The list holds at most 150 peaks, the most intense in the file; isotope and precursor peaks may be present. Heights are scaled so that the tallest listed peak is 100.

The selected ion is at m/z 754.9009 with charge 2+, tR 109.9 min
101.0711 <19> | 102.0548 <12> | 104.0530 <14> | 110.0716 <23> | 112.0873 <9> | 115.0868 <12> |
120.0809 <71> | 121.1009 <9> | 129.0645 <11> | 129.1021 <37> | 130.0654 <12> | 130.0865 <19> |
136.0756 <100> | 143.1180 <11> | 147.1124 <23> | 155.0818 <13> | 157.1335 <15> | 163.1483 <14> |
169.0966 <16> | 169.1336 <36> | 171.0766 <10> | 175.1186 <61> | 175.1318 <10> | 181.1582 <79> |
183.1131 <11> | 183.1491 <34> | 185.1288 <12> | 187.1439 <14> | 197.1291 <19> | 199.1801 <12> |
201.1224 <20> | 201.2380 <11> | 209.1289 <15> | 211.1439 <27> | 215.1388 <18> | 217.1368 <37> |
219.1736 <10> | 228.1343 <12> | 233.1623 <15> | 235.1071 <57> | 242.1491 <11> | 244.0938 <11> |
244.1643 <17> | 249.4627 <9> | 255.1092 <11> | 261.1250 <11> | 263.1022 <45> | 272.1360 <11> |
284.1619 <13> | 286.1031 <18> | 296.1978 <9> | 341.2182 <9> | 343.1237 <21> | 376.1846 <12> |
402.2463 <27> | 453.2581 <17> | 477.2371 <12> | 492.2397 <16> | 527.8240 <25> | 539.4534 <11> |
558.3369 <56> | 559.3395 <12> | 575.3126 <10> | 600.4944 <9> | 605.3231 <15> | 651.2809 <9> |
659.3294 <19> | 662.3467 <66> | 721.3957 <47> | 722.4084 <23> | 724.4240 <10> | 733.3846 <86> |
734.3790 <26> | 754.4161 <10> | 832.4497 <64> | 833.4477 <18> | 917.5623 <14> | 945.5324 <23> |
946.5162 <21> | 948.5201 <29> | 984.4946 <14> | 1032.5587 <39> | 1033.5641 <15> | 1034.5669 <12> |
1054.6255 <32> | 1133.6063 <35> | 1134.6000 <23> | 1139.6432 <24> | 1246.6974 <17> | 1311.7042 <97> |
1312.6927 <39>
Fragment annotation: 175.1186: y1 +R, 492.2397: y4 +STE, 605.3231: y5 +L, 662.3467: y6 +G, 733.3846: y7 +A, 832.4497: y8 +V, 945.5324: y9 +L, 1032.5587: y10 +S, 1133.6063: y11 +T, 1246.6974: y12 +L, 263.1022: b2 +N[+0.9840]F, 376.1846: b3 +L, 477.2371: b4 +T, 235.1071: a2, 228.1343: internal VAG, 242.1491: internal AGL, 341.2182: internal LVAG, 102.0548: immonium E, 112.0873: immonium R-17, 120.0809: immonium F, 833.4477: y8+i, 1033.5641: y10+i, 1034.5669: y10+2i, 1134.6000: y11+i
Candidate sequences: {"N[+0.9840]FLTSLVAGLSTER": "95%"}
Monoisotopic mass: 1507.7882 Da
Precursor error: -0.6 ppm
Cleavages seen: 10 of 13
From protein: E3 ubiquitin-protein ligase listerin (LTN1, O94822)
Residues: 384-397
Observed mass: 1507.787 Da
Order not shown by the fragments: N1-F2, S11-E13

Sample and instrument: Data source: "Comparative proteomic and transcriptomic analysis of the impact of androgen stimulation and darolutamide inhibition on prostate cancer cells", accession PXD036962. Sample species: Homo sapiens. Conditions of this sample: strain: VCaP; material: prostate cancer cell line. Digestion enzyme: trypsin. MS/MS on Q Exactive Plus, fragmentation by HCD.